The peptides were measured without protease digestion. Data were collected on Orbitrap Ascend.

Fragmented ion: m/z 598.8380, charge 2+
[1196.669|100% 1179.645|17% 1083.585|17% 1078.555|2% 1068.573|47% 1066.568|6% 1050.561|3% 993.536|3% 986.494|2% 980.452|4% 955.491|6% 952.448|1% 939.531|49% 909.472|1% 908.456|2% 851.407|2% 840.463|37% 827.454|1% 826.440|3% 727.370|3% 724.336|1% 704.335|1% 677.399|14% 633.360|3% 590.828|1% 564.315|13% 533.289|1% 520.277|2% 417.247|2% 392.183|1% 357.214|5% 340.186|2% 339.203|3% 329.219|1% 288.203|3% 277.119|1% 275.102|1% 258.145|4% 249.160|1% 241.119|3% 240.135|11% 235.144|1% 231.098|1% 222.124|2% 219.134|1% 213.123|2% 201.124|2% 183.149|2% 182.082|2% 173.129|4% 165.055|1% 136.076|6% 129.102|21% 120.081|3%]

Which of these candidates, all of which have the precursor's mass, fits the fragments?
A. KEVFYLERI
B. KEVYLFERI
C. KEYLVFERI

B. In terms of matched b and y ions, the counts are 9 for A, 14 for B and 9 for C.

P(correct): 0.99
Peak annotations:
288.20: y2
417.25: y3
564.32: y4
677.40: y5
339.20: y5^2+
840.46: y6
939.53: y7
1068.57: y8
258.15: b2
357.21: b3
520.28: b4
633.36: b5
909.47: b7
533.29: b8^2+
1050.56: y8-18
240.14: b2-18
241.12: b2-17
340.19: b3-17
329.22: a3
1196.67: precursor
277.12: int FE
392.18: int EVY
120.08: imm(F)
136.08: imm(Y)